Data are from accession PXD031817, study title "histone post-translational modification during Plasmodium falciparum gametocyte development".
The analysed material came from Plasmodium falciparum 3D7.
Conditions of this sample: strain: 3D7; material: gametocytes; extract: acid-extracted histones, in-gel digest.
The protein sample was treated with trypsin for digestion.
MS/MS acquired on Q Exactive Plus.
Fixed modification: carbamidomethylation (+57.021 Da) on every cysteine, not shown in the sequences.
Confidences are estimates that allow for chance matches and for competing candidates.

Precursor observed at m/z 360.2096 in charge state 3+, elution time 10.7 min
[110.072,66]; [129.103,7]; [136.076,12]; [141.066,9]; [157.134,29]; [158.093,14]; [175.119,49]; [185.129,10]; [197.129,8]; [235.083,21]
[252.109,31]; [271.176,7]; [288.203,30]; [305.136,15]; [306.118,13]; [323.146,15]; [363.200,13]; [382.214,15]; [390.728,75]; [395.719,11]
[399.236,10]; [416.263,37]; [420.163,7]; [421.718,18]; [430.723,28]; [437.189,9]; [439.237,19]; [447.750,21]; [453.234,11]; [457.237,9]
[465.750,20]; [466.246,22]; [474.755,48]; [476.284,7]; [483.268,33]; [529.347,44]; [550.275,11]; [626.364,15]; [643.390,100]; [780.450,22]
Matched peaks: y1 +R (175.119), y2 +L (288.203), y3 +Q (416.263), y4 +L (529.347), y5 +N (643.390), y6 +H (780.450), y6(2+) (390.728), y7(2+) +N (447.750), y8(2+) +A (483.268), b2 +LA (185.129), b5 +NHN (550.275), y1-NH3 (158.093), y3-NH3 (399.236), y5-NH3 (626.364), y6-NH3(2+) (382.214), y7-NH3(2+) (439.237), y8-NH3(2+) (474.755), a2 (157.134), a3 (271.176), internal-NH (252.109), internal-ANH (323.146), internal-ANHN (437.189), Imm-H (110.072)
Leading candidate: LANHNLQLR
Match confidence: high, 99%
Intensity explained: 76% | Cleavages seen: 8 of 8 | Protein: TMEM205-like domain-containing protein (PF3D7_1237700, Q8I546) | Observed mass: 1077.607 Da | Residues whose order the peaks leave open: none